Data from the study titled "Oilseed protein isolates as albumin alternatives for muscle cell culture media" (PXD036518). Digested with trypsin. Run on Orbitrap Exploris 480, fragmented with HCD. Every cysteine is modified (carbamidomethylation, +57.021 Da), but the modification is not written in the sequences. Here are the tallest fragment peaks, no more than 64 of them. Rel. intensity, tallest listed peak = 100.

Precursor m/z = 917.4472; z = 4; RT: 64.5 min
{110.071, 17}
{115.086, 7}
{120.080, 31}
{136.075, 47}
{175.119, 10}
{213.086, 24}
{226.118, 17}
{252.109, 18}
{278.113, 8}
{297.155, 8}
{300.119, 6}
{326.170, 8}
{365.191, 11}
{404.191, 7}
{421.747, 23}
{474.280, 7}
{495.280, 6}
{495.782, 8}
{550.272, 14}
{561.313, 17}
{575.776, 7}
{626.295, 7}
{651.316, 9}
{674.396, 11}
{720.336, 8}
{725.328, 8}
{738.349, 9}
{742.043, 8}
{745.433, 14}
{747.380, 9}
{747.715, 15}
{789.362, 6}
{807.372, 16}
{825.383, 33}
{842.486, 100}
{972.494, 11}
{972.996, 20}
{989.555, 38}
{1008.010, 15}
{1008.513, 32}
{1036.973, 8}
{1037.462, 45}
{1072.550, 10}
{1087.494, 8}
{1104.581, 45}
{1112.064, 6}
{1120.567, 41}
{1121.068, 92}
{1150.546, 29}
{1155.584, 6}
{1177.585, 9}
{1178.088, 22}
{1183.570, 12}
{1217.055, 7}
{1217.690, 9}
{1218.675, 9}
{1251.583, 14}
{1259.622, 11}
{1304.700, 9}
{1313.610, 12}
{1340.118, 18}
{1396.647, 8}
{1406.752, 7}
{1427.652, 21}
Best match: no reliable match
Precursor neutral mass: 3665.760 Da